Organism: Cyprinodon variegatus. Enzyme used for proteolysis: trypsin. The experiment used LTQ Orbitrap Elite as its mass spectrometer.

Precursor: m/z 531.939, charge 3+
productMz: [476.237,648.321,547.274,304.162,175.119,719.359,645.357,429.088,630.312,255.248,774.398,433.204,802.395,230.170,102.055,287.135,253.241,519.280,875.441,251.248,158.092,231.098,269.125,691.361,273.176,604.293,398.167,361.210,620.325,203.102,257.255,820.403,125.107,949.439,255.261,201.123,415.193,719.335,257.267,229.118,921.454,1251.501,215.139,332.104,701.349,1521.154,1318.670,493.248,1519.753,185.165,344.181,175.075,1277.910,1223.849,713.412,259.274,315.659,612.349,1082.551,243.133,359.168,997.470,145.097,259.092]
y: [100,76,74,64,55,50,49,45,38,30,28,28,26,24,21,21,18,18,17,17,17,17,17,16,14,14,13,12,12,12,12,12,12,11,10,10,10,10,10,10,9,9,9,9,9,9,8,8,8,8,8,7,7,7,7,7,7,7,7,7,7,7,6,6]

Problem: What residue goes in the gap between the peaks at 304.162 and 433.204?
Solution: A gap of 129.042 fits glutamate (E), residue mass 129.043.

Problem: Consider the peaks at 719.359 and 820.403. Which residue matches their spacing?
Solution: The two peaks differ by 101.044; this matches threonine (T), residue mass 101.048.

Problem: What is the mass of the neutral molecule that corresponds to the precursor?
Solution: A neutral mass of 1592.795 Da follows from (m/z − 1.00728) × 3.

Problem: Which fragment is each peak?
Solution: y1 = 175.119, y2 = 304.162, y3 = 433.204, y5 = 645.357, y6 = 774.398, y7 = 875.441, b1 = 361.210, b2 = 476.237, b3 = 547.274, b4 = 648.321, b5 = 719.359, b6 = 820.403, y1-NH3 = 158.092, y2-NH3 = 287.135, y3-H2O = 415.193, b4-H2O = 630.312, b5-H2O = 701.349, b6-H2O = 802.395, a3 = 519.280, a4 = 620.325, a5 = 691.361, internal-VE-CO = 201.123, internal-TE-CO = 203.102, internal-EL-CO = 215.139, internal-VE = 229.118, internal-TE = 231.098, internal-EL = 243.133, internal-EE = 259.092, internal-TEL = 344.181, immonium E = 102.055, tag ion = 230.170

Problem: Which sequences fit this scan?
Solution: [TMT6plex]-MDATATELVEER
Confidence in the match: very high

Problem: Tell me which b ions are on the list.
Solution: b1, b2, b3, b4, b5 and b6.

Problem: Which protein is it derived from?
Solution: Malate dehydrogenase (A0A3Q2D570), residues 330 to 341; number of other genes with the same peptide: 1.